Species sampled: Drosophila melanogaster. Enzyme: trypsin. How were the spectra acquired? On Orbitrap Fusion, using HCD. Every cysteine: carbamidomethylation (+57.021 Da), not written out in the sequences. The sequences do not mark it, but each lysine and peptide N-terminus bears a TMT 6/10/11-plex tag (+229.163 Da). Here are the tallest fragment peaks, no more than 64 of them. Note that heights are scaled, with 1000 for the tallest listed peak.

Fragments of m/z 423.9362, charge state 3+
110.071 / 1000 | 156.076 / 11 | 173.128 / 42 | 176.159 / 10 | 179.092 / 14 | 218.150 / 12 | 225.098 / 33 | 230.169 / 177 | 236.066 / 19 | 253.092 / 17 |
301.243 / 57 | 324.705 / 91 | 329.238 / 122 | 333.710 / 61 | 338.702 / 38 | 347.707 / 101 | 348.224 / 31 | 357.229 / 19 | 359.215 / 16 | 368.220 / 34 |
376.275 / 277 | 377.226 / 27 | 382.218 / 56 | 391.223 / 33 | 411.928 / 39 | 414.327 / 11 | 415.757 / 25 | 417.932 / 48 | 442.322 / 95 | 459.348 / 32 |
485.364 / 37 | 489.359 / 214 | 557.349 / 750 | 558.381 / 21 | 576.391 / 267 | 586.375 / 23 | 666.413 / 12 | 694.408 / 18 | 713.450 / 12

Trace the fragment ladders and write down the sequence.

The neutral mass of the precursor (m/z 423.9362, 3+) is 1268.787 Da.

We read the y series from the C-terminus, starting from water plus a proton (19.018):
y1 376.275: +357.257 = K(+229.16)
y2 489.359: +113.084 = L/I
y3 576.391: +87.032 = S
y4 713.450: +137.059 = H
Beyond the last y ion, up to the whole peptide (MH+): 556.34 = a gap that this step does not resolve

b ions: N-terminus first, starting mass one proton (1.007):
b1 329.238: +328.231 = V with the terminal +229.16
b2 442.322: +113.084 = L/I
b3 557.349: +115.027 = D
b4 694.408: +137.059 = H
Taking water and the last b ion from MH+ leaves 557.38 = a gap that this step does not resolve

Match: VLDHSLK, calculated mass 1268.786 Da. Note that the steps do not separate L from I.

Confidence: firm
Assigned peaks: 110.071 -> immonium H, 225.098 -> int(HS), 230.169 -> tag ion, 253.092 -> int(DH), 301.243 -> a1, 329.238 -> b1, 338.702 -> b4-H2O 2+, 347.707 -> b4 2+, 348.224 -> y4-H2O 2+, 357.229 -> y4 2+, 376.275 -> y1, 382.218 -> b5-H2O 2+, 391.223 -> b5 2+, 414.327 -> a2, 417.932 -> precursor-H2O 3+, 442.322 -> b2, 489.359 -> y2, 557.349 -> b3, 558.381 -> y3-H2O, 576.391 -> y3, 666.413 -> a4, 694.408 -> b4, 713.450 -> y4